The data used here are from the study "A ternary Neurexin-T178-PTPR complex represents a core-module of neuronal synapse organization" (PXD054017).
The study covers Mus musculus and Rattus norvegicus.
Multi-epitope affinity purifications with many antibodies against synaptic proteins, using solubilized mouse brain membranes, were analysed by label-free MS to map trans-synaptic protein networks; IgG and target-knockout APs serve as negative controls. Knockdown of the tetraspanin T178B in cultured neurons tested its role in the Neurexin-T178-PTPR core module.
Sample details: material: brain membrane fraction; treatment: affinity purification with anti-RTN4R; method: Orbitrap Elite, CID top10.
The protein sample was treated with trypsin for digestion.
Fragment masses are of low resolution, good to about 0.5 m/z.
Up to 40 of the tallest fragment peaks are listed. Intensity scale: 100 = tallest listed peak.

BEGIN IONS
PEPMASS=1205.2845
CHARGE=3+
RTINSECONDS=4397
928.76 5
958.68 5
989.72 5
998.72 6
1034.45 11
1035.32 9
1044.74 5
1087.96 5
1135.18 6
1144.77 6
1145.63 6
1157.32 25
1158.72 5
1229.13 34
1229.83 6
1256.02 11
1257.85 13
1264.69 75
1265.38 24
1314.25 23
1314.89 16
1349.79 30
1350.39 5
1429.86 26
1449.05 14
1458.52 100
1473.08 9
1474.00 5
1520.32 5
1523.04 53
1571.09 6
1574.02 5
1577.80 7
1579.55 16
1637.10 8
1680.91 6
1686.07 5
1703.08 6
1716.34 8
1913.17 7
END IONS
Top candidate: LAASDLEGC(cam)AVASGPFRPIQTSQLTDEELLSLPK [90%]
Modified residues: carbamidomethylation on C9
Chemical formula: C157H257N41O54S
Calculated mass: 3612.8345 Da
Error: -0.8 ppm
Bond coverage: 8 of 33
From protein: Reticulon-4 receptor (Rtn4r, Q99PI8)
Location: 301-334
Species: Mus musculus
Measured neutral mass: 3612.832 Da
Identified fragments:
928.76	y8
1144.77	y10
1257.85	y11
1574.02	y14
1034.45	y18^2
1229.13	y22^2
1158.72	b12
1703.08	b17
1913.17	b19
1449.05	y27-H2O^2
1473.08	y13 or b28^2
1145.63	y10 isotope